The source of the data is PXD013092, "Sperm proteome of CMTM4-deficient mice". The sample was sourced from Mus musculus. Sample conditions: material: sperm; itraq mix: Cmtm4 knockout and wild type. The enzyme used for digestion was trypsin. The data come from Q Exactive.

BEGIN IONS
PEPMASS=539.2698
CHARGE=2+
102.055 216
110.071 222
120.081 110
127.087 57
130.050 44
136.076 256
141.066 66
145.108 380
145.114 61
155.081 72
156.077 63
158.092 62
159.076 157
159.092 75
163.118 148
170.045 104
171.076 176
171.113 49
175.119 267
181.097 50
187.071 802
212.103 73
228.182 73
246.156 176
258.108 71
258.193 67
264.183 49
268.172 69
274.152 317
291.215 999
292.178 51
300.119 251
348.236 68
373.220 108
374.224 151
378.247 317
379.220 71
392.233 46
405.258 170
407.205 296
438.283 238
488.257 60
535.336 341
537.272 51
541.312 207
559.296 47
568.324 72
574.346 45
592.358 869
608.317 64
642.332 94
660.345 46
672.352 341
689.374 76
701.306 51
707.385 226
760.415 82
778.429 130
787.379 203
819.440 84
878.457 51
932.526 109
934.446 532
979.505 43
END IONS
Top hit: [Acetyl]-AGEADGPFK[iTRAQ4plex] (confident, 99%)
Mods: acetylation on the N-terminus and an iTRAQ 4-plex tag on K9
Chemical formula: C45[13C]3H72N11[15N]O16
Error: -0.9 ppm
Explained intensity: 39%
Bond coverage: 7 of 8
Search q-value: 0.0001
Protein: Mannose-P-dolichol utilization defect 1 protein (Mpdu1, Q8R0J2)
Protein positions: 2-10
Species: Mus musculus
Measured neutral mass: 1076.525 Da
Labelled peaks: 291.215: y1+ | 592.358: y4+ | 145.108: cleaved tag | 535.336: y3+ | 300.119: b3+ | 438.283: y2+ | 707.385: y5+ | 102.055: immonium E | 171.076: b2+ | 778.429: y6+ | 120.081: immonium F | 760.415: y6-H2O+ | 689.374: y5-H2O+ | 258.108: int(GEA) | 574.346: y4-H2O+